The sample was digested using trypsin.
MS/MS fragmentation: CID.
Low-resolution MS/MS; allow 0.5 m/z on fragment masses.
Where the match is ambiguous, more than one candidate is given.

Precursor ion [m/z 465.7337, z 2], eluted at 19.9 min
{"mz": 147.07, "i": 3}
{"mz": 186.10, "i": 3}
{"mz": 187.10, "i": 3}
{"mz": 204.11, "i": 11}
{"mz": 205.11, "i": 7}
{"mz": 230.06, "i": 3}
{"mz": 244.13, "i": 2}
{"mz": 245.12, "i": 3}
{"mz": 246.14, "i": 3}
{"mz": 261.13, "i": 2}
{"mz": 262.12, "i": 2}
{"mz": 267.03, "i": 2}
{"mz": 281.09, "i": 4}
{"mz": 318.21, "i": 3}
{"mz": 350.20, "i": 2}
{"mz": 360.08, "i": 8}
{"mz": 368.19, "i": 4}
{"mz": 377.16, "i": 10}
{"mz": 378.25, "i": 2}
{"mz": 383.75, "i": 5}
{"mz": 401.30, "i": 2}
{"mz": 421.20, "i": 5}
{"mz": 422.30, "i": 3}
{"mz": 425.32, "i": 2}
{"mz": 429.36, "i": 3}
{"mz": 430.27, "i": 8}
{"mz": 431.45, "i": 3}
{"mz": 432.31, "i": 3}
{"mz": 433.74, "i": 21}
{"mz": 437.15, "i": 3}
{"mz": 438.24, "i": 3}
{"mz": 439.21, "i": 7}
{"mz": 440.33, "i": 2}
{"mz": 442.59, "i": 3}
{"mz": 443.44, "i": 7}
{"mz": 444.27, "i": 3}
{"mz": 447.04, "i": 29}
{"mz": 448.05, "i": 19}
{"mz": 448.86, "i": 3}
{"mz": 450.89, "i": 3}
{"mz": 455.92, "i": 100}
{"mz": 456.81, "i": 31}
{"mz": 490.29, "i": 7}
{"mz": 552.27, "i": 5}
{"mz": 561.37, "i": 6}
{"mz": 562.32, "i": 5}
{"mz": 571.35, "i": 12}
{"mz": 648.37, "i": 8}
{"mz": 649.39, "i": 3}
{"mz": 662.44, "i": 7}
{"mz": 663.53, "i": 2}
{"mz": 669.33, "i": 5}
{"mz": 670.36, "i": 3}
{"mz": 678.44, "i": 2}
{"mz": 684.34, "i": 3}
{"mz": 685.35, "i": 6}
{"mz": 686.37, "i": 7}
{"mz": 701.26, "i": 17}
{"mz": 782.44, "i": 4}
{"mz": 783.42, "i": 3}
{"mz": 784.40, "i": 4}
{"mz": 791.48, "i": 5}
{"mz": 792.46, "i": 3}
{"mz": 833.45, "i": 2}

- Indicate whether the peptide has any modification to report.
  Yes, record oxidation on M2.

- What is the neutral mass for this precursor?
  Result 929.453 Da; calc: (m/z − 1.00728) × 2.

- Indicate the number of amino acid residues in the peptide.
  8 amino acid residues.

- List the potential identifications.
  PM[Oxidation]DPEVVK
Match confidence: 99%

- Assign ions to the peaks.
  147.07 y1 +K | 246.14 y2 +V | 571.35 y5 +PEV | 686.37 y6 +D | 833.45 y7 +M[Oxidation] | 245.12 b2 +PM[Oxidation] | 360.08 b3 +D | 685.35 b6 +PEV | 784.40 b7 +V | 669.33 y6-NH3 | 439.21 b4-H2O | 440.33 b4-H2O 13C | 670.36 y6-NH3 13C

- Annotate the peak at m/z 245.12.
  The peak at m/z 245.12 belongs to b2, i.e. the first 2 residues (PM), charge 1+.

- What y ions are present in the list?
  y1, y2, y5, y6 and y7.